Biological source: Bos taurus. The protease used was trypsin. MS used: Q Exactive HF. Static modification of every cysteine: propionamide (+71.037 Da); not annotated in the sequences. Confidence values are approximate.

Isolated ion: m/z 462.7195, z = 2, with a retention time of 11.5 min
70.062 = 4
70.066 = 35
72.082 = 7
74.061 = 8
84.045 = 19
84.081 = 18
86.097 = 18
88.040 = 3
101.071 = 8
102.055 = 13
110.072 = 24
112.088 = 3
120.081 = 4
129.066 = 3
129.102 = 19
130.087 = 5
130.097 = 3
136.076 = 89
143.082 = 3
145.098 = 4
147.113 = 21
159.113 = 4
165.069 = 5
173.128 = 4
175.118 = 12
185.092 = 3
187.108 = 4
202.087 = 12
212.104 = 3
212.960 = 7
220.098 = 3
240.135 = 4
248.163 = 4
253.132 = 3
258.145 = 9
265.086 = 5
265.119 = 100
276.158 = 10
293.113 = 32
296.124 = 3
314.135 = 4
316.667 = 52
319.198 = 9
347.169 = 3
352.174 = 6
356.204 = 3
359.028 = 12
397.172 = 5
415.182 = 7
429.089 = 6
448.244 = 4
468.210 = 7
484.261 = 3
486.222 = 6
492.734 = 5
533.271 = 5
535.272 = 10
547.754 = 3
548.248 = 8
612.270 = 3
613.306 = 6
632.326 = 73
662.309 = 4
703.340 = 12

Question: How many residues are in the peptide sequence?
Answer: 8 amino acid residues.

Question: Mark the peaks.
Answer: P immonium 70.07; T immonium 74.06; E-H2O immonium 84.05; K-NH3 immonium 84.08; E immonium 102.06; y_1-H2O 129.10; y_1-NH3 130.09; Y immonium 136.08; y_1 147.11; internal PS 185.09; a_2 265.12; b_2 293.11; internal EPS-H2O 296.12; internal EPS 314.14; y_6(2+) 316.67; y_3 319.20; internal PSET 415.18; y_4 448.24; internal PSETA 486.22; y_5 535.27; y_6 632.33

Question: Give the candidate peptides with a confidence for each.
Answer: YEPSETAK (confidence 0.99)

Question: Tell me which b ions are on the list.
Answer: b2.

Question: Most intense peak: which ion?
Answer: That peak, m/z 265.119, is a_2: the first 2 residues (YE), charge 1+, minus CO.

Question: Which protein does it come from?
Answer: 1-phosphatidylinositol 4,5-bisphosphate phosphodiesterase delta-1 (PLCD1, P10895), residues 258 to 265.

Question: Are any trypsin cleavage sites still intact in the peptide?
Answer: No missed cleavages.